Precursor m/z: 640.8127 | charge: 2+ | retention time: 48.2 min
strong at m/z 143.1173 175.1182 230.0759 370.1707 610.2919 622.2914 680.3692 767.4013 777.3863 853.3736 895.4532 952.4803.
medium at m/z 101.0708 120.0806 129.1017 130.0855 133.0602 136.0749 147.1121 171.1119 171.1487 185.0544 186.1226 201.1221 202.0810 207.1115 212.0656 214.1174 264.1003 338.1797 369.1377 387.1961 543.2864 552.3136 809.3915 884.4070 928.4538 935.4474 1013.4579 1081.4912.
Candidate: DNVGQSGATIYR
How sure: confident
Monoisotopic mass: 1279.6157 Da; Precursor error: -3.8 ppm; Cleavages seen: 8 of 11; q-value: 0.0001
Peak assignments:
230.0759	b2
952.4803	y9
175.1182	y1
767.4013	y7
680.3692	y6
895.4532	y8
212.0656	b2-H2O
935.4474	y9-NH3
136.0749	imm(Y)
202.0810	a2
214.1174	internal NV
186.1226	internal NV-CO
101.0708	imm(Q)
369.1377	b4-NH3
338.1797	y2
552.3136	y4

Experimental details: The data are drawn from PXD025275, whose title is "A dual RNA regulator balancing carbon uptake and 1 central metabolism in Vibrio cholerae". This sample is of Vibrio cholerae O1 biovar El Tor str. N16961 origin. Sample conditions: material: cell lysate immunoprecipitate; genotype: wild type with empty vector control; treatment: anti-FLAG pull-down; medium: LB; time: mid-log phase. Digestion was done with trypsin. Note that the data were acquired on Q Exactive Plus with HCD fragmentation.